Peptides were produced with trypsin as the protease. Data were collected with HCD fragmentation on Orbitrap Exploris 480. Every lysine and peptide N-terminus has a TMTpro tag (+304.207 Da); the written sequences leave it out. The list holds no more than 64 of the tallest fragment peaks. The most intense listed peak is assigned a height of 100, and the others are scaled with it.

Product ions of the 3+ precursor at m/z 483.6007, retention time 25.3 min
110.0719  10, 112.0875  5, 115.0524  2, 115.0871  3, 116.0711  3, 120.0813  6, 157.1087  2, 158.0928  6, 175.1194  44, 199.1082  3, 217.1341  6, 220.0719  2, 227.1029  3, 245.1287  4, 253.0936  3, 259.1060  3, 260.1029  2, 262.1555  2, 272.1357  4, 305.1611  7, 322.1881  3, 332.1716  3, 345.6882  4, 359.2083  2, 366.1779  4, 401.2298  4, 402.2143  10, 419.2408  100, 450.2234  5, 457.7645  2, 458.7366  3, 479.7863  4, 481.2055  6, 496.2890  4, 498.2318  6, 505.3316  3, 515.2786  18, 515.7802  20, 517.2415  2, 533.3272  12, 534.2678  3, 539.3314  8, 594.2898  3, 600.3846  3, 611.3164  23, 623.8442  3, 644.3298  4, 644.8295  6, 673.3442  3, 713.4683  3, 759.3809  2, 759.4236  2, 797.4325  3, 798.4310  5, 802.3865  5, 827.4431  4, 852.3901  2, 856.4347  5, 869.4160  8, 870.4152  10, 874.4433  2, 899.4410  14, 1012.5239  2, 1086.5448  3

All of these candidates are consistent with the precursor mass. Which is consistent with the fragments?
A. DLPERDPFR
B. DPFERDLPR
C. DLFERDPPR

Best fit: A
The counts of b and y ions that match are 10 for A, 2 for B and 4 for C.

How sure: 99%
Marked peaks:
m/z 112.0875: immonium R-NH3
m/z 120.0813: immonium F
m/z 157.1087: y1-H2O+
m/z 158.0928: y1-NH3+
m/z 175.1194: y1+
m/z 199.1082: PE-CO internal
m/z 217.1341: PF-CO internal
m/z 227.1029: PE internal
m/z 245.1287: PF internal
m/z 272.1357: RD internal
m/z 305.1611: y2-NH3+
m/z 322.1881: y2+
m/z 345.6882: y5++
m/z 401.2298: y3-H2O+
m/z 402.2143: y3-NH3+
m/z 419.2408: y3+
m/z 450.2234: y7-NH3++
m/z 458.7366: y7++
m/z 496.2890: LPER internal
m/z 498.2318: PERD internal
m/z 505.3316: a2+
m/z 515.2786: y8++
m/z 515.7802: b6++
m/z 517.2415: y4-NH3+
m/z 533.3272: b2+
m/z 534.2678: y4+
m/z 673.3442: y5-NH3+
m/z 759.4236: b4+
m/z 802.3865: y6-NH3+
m/z 899.4410: y7-NH3+